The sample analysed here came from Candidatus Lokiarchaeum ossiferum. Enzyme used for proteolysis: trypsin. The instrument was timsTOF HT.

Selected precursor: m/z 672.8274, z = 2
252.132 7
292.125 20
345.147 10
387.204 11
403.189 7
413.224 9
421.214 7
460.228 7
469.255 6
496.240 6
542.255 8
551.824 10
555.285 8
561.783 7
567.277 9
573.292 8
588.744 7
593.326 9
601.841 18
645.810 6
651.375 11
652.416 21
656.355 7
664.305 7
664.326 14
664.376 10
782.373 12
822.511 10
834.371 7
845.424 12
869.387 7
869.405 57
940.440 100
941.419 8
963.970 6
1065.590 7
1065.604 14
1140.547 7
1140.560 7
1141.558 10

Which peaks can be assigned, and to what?
b3 292.125
b4-H2O 387.204
y4-NH3 403.189
y11-H2O++ 561.783
y5 567.277
precursor-NH3++ 664.305
b7 664.326
y7 782.373
y8 869.405
y9 940.440
y11 1140.547
y11 M+1 1141.558

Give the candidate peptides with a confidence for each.
GFSLASTNFGSEK (prob. 99%)

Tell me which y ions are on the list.
y5, y7, y8, y9 and y11.

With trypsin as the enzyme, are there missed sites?
There are none.